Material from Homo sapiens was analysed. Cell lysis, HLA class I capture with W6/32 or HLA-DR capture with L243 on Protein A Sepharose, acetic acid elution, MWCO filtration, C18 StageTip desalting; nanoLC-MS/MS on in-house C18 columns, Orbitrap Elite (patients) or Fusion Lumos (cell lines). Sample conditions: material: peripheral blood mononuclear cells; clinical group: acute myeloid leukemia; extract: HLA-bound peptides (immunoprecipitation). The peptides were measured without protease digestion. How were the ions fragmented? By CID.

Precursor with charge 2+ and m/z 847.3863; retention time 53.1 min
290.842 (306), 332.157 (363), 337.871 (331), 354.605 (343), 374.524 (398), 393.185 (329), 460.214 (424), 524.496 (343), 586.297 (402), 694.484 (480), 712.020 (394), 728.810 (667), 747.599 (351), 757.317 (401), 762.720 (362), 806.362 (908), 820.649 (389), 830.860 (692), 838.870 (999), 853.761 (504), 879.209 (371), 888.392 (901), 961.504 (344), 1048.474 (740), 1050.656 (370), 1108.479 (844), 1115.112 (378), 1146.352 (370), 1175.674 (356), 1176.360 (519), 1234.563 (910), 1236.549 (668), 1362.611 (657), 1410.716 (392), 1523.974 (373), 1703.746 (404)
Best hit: KNQSQGYNQWQQGQ - 90%
Modified residues: none; Error: -1.4 ppm; Share of listed intensity explained: 41%; Neutral mass: 1692.758 Da
Fragment ions:
838.87: precursor-NH3^2+
1234.56: b10
888.39: y7
1108.48: y9
1048.47: b9
1236.55: y10
1362.61: b11
460.21: y4
586.30: b5
757.32: y6-NH3
332.16: y3